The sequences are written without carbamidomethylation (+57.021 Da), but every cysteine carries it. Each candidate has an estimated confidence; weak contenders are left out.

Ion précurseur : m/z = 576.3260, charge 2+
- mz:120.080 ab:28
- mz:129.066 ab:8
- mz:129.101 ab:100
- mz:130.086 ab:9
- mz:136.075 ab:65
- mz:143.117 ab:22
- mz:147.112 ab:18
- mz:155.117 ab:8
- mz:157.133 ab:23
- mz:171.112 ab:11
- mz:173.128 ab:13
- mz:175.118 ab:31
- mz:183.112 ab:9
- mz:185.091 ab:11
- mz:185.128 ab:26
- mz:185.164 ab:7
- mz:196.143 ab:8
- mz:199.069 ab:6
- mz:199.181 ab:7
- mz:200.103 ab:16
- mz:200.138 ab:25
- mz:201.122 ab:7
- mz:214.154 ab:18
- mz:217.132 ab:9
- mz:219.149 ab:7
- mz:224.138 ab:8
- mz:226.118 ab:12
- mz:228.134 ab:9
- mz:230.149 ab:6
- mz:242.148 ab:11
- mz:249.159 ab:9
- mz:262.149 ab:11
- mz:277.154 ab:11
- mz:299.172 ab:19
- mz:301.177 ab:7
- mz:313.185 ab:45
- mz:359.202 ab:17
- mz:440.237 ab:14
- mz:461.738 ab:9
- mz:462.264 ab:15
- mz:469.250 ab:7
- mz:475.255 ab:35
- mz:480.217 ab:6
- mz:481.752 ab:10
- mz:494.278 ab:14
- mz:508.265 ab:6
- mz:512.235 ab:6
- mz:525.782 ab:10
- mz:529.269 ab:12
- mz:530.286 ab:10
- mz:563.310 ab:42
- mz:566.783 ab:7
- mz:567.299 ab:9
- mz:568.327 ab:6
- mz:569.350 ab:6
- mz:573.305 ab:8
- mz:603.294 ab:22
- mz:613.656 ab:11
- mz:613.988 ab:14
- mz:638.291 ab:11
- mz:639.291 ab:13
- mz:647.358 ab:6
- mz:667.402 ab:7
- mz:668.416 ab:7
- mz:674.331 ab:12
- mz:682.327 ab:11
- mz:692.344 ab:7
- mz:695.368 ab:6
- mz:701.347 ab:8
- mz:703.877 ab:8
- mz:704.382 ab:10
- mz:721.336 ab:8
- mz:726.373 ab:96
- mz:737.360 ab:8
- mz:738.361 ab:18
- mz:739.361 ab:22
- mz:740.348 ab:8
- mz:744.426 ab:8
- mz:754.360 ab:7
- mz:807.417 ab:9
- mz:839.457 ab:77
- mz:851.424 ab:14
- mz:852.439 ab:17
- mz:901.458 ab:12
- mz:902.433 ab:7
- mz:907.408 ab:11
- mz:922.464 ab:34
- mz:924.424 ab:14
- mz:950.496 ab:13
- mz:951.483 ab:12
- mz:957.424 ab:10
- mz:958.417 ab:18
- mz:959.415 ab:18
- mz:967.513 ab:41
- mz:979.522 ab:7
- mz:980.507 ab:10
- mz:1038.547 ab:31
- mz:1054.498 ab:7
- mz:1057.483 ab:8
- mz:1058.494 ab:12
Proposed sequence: IAQLYTSISR, probability 99%
Error: +2.5 ppm; Bonds covered: 8 of 9; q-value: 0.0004; Organism: Caenorhabditis elegans; Stretches of unproven order: S7-I8
Explained peaks:
imm(Y): 136.075
a2: 157.133
y1: 175.118
b2: 185.128
y2: 262.149
b3: 313.185
y4: 462.264
y8-H2O 2+: 475.255
y5: 563.310
y6: 726.373
y7: 839.457
y8-NH3: 950.496
y8: 967.513
y9: 1038.547

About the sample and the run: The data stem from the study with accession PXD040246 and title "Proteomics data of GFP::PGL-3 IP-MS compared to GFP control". Species of origin: Caenorhabditis elegans. Protease for the digest: trypsin. MS2 spectra: HCD, acquired on Orbitrap Exploris 480.